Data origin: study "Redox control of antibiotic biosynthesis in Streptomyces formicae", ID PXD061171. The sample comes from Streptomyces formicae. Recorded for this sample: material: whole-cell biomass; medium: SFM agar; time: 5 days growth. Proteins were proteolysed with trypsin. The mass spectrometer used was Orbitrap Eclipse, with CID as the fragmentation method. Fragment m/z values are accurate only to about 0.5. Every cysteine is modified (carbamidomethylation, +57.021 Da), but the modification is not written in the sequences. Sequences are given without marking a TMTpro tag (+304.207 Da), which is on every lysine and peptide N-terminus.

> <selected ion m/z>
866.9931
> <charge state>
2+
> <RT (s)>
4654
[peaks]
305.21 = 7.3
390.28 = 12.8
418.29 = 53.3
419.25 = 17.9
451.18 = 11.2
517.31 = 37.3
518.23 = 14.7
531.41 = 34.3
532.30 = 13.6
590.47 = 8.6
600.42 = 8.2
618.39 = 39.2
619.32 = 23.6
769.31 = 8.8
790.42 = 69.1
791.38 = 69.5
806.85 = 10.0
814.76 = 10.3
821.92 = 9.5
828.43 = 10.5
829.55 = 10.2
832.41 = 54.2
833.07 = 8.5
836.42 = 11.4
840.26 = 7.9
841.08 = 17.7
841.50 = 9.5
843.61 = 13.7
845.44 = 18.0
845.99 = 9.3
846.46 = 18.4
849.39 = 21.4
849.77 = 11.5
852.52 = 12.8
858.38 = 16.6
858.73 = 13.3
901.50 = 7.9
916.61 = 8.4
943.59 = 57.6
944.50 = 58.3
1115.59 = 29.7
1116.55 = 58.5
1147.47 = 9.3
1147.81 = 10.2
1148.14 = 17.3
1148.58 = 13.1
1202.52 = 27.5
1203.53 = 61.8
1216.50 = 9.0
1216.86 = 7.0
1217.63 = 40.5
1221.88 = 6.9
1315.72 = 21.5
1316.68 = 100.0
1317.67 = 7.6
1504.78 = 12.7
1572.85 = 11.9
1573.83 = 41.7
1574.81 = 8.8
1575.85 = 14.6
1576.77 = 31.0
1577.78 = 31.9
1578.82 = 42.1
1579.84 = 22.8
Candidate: ILSPLDGTDVTAAR
Reliability: secure, 99%
Alternatives: none close
PTMs: only the fixed ones; Molecular formula: C69[13C]7H130N18[15N]2O25; Precursor error: +1.4 ppm; Bonds covered: 5 of 13; Protein match: FAD-dependent oxygenase (KY5_2758, A0A291Q8C9); Location: 368-381; Observed mass: 1731.972 Da; Residues whose order the peaks leave open: I1-L2, P4-L5, G7-D9, V10-R14
Fragment annotation:
790.42 y8
943.59 b6
418.29 y4 or b1
618.39 b3
517.31 y5
531.41 b2
1115.59 y11
1202.52 y12
1315.72 y13 or b10
518.23 y5 isotope
532.30 b2 isotope
390.28 a1
828.43 b5
590.47 a3
600.42 b3-H2O
1216.86 b9